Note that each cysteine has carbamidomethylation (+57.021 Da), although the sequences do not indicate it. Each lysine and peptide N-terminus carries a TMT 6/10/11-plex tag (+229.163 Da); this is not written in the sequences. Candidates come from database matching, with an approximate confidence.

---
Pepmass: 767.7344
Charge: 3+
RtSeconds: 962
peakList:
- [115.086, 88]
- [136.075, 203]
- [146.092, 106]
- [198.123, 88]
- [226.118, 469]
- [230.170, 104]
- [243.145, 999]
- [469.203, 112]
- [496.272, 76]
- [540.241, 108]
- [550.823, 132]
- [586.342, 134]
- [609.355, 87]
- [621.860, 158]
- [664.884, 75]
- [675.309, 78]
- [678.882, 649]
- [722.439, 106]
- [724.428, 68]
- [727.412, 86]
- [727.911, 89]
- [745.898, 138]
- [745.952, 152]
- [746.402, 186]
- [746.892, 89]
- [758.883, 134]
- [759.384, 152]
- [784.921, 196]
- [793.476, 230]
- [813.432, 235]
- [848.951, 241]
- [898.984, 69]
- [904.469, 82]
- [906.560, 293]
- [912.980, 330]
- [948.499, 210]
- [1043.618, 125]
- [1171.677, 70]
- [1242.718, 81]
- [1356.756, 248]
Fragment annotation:
678.882	b11++
226.118	y2-H2O
906.560	b6
1356.756	b11
793.476	b5
136.075	imm. Y
621.860	b10++
586.342	b9++
550.823	b8++
1043.618	b7
722.439	b4
230.170	intact tag
727.911	b12++ isotope
609.355	b3
727.412	b12++
1242.718	b10
496.272	b2
1171.677	b9
Potential peptides:
  HEIIALHGAANPNGAQAYPQ - 0.99
Error: -2.2 ppm; Share of listed intensity explained: 46%; Bond coverage: 11 of 19; Source protein: lytic cellulose monooxygenase (C4-dehydrogenating) (CTHT_0025030, G0S5P8); Position in protein: 178-197; Protein's organism: Chaetomium thermophilum; Precursor neutral mass: 2300.181 Da; Cleavage: one end was not made by the enzyme

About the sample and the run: The sample was obtained from Thermochaetoides thermophila. The sample: strain: CGMCC 3.17990; material: mycelium; medium: CCM medium; time: 3 days growth; temperature: 30, 50 and 55 °C mixed in one TMT set; fraction: 3. The digest was prepared with trypsin. Setup: Q Exactive Plus, HCD.